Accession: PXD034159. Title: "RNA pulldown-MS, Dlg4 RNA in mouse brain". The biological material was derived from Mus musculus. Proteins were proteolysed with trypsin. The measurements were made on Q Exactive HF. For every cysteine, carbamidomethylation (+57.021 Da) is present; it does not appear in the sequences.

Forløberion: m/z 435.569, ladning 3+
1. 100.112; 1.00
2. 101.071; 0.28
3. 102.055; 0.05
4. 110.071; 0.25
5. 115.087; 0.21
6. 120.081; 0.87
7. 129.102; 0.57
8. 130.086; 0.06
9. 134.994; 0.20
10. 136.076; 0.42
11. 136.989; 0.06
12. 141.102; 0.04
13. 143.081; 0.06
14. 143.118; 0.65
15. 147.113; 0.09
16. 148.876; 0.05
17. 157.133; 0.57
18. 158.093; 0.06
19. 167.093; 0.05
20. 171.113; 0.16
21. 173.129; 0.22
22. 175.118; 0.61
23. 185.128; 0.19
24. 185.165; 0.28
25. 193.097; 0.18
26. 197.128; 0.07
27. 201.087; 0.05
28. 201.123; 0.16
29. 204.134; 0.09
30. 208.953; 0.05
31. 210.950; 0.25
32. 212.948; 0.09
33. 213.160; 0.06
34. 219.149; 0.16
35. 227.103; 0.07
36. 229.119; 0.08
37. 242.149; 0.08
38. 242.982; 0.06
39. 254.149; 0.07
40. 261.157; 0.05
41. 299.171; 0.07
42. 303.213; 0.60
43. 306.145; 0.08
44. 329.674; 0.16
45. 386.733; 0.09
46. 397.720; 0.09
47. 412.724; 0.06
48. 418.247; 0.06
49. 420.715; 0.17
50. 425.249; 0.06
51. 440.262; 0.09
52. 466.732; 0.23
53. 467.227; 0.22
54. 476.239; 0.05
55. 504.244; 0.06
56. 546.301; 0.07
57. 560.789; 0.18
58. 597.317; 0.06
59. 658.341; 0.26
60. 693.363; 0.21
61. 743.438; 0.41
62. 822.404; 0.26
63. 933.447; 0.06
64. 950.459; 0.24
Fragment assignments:
* 101.07 = Imm-Q
* 102.06 = Imm-E
* 120.08 = Imm-F
* 157.13 = a2+
* 158.09 = y1-NH3+
* 175.12 = y1+
* 185.13 = b2+
* 242.15 = b3+
* 299.17 = int(GIQ)
* 303.21 = y2+
* 466.73 = y7-H2O++
* 467.23 = y7-NH3++
* 546.30 = y4+
* 560.79 = y9++
* 693.36 = y5+
* 822.40 = y6+
* 933.45 = y7-NH3+
* 950.46 = y7+
Proposed peptide: LAGIQEFQDKR
Confidence in the match: very strong, 99%
Mods: none; Calculated mass: 1303.6884 Da; Matched intensity: 39%; Backbone bonds with an ion: 8 of 10; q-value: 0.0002; From protein: Synaptojanin-1 (Synj1, Q8CHC4); Position in protein: 568-578; Protein's organism: Mus musculus